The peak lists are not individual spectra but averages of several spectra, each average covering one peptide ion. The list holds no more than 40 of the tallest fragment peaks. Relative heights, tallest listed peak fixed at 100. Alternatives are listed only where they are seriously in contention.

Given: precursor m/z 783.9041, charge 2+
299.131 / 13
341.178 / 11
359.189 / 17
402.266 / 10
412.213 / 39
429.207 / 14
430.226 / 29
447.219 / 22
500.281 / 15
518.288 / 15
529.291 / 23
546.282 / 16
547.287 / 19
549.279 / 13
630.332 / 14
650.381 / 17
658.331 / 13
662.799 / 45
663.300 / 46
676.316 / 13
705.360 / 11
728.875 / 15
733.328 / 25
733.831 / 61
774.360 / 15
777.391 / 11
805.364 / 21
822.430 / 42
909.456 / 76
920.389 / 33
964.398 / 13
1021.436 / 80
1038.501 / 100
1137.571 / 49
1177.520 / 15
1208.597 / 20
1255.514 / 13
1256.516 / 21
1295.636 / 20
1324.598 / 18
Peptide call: SAISAVESGDTFVGVK (0.99)
Mods: none | Molecular formula: C68H111N17O25 | Matched intensity: 45%
Fragment annotation:
299.131 / 13 "n/a"
341.178 / 11 "b4-H2O"
359.189 / 17 "b4"
402.266 / 10 "y4"
412.213 / 39 "b5-H2O"
429.207 / 14 "n/a"
430.226 / 29 "b5"
447.219 / 22 "n/a"
500.281 / 15 "n/a"
518.288 / 15 "n/a"
529.291 / 23 "b6"
546.282 / 16 "n/a"
547.287 / 19 "n/a"
549.279 / 13 "n/a"
630.332 / 14 "a7"
650.381 / 17 "y6"
658.331 / 13 "b7"
662.799 / 45 "n/a"
663.300 / 46 "n/a"
676.316 / 13 "n/a"
705.360 / 11 "n/a"
728.875 / 15 "n/a"
733.328 / 25 "n/a"
733.831 / 61 "n/a"
774.360 / 15 "n/a"
777.391 / 11 "n/a"
805.364 / 21 "n/a"
822.430 / 42 "y8"
909.456 / 76 "y9"
920.389 / 33 "n/a"
964.398 / 13 "n/a"
1021.436 / 80 "n/a"
1038.501 / 100 "y10"
1137.571 / 49 "y11"
1177.520 / 15 "n/a"
1208.597 / 20 "y12"
1255.514 / 13 "n/a"
1256.516 / 21 "n/a"
1295.636 / 20 "y13"
1324.598 / 18 "n/a"

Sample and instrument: The sample analysed here came from Zea mays. Fragmentation used: CID.